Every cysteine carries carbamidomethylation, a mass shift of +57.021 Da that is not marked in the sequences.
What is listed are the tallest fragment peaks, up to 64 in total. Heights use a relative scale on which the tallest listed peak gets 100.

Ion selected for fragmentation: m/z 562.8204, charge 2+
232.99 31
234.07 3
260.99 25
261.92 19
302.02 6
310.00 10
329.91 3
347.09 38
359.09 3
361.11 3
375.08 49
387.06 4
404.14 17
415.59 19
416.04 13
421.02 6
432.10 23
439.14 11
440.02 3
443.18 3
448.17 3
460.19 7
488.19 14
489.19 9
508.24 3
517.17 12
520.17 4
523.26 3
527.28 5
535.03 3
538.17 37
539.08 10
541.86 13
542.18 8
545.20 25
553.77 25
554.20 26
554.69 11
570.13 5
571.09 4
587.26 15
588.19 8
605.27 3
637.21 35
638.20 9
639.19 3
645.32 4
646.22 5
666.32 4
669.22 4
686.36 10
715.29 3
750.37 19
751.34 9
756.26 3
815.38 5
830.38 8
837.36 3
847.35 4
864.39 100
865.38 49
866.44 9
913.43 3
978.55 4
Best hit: FLNLVVEYK
ID confidence: 0.99
Molecular formula: C55H85N11O14
Calculated monoisotopic mass: 1123.6277 Da
Share of listed intensity explained: 65%
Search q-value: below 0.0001
Assignments: 232.99 [a2] | 260.99 [b2] | 310.00 [y2] | 347.09 [a3] | 375.08 [b3] | 421.02 [y3-H2O] | 439.14 [y3] | 440.02 [y3 M+1] | 460.19 [a4] | 488.19 [b4] | 520.17 [y4-H2O] | 538.17 [y4] | 539.08 [y4 M+1] | 553.77 [precursor-H2O²⁺] | 587.26 [b5] | 588.19 [b5 M+1] | 637.21 [y5] | 638.20 [y5 M+1] | 669.22 [b6-NH3] | 686.36 [b6] | 750.37 [y6] | 751.34 [y6 M+1] | 815.38 [b7] | 847.35 [y7-NH3] | 864.39 [y7] | 865.38 [y7 M+1] | 978.55 [b8]

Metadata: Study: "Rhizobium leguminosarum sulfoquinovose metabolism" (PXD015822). Sample: Rhizobium cf. leguminosarum. The study examines how Rhizobium leguminosarum metabolises sulfoquinovose by comparing whole-cell proteomes of cultures grown with and without sulfoquinovose. Five biological replicates per growth condition were analysed by label-free quantification. Digest: trypsin. How were the spectra acquired? On LTQ Orbitrap Elite, using CID. Fragments were measured at unit resolution, so match them within 0.5 m/z.